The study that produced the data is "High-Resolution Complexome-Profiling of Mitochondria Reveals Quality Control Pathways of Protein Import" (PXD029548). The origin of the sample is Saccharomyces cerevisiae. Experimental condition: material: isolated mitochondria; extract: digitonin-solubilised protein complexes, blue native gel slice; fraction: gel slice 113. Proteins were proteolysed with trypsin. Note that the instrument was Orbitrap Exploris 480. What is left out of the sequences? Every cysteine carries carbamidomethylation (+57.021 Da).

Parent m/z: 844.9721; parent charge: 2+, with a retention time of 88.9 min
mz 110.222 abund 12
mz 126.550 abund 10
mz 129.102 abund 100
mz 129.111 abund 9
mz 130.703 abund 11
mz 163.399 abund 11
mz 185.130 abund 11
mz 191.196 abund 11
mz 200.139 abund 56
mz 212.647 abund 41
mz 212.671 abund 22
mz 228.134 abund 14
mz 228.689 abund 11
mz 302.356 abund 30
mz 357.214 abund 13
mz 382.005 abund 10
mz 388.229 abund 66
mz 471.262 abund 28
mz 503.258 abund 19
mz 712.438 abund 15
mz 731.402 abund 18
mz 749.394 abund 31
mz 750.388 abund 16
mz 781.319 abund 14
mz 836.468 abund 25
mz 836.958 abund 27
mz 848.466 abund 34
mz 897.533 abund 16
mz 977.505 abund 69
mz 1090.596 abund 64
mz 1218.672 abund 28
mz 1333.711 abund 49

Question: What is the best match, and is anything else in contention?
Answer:
1. NLKDKLEVFVDGGVR, 0.99

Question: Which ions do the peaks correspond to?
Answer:
ion	m/z
y9+	977.505
y4+	388.229
y10+	1090.596
a2+	200.139
y12+	1333.711
y8+	848.466
y7+	749.394
y11+	1218.672
b4+	471.262
precursor-NH3++	836.468
y5+	503.258
y13++	731.402
b6+	712.438
b2+	228.134
int. LKD	357.214

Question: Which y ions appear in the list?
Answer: y4, y5, y7, y8, y9, y10, y11, y12 and y13.

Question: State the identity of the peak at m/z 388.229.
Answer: m/z 388.229 is due to y4+, that is, the last 4 residues (GGVR), charge 1+.

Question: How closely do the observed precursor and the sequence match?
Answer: Calc. m/z 844.9701, error +2.3 ppm.

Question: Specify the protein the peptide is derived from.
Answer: L-lactate dehydrogenase (cytochrome) (CYB2, P00175), residues 479 to 493.